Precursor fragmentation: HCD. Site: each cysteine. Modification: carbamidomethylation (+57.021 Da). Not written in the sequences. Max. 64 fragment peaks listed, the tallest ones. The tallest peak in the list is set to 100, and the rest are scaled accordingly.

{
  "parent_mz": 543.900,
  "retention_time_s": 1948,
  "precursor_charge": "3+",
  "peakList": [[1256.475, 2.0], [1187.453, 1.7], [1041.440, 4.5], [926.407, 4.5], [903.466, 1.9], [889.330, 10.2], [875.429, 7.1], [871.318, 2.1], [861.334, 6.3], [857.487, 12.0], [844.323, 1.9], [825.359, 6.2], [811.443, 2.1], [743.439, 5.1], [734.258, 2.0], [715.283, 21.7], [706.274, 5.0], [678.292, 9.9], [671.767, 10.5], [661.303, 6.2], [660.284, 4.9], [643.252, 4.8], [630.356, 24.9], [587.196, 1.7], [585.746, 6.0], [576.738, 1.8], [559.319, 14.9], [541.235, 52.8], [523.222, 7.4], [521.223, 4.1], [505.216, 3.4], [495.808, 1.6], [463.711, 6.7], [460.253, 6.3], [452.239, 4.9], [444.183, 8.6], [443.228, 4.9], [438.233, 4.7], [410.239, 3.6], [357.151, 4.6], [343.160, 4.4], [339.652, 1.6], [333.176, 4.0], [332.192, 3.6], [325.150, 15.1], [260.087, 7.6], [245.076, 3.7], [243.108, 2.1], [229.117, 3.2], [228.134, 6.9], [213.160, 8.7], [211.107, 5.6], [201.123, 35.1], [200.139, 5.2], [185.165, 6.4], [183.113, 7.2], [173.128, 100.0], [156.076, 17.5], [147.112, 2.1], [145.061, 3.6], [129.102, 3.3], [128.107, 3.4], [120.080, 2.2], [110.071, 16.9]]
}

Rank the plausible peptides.
SLSGDQ[Deamidated]DTFHPSGGSH
P(correct): 90%
Also possible: -

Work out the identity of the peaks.
173.128 is a2 | 541.235 is y6 | 201.123 is b2 | 715.283 is y14²⁺ | 156.076 is y1 | 110.071 is imm(H) | 671.767 is y13²⁺ | 678.292 is y7 | 444.183 is y5 | 260.087 is SGD internal | 523.222 is y6-H2O | 183.113 is b2-H2O | 463.711 is y9²⁺ | 825.359 is y8 | 585.746 is y11²⁺ | 706.274 is y14-H2O²⁺ | 660.284 is y7-H2O | 643.252 is y12²⁺ | 357.151 is y4 | 1041.440 is y10 | 926.407 is y9 | 521.223 is y10²⁺ | 245.076 is DQ[Deamidated] internal | 145.061 is SG internal | 120.080 is imm(F) | 243.108 is y2 | 576.738 is y11-H2O²⁺ | 339.652 is y7²⁺

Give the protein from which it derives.
CD44 antigen (CD44, P16070), residues 601 to 616.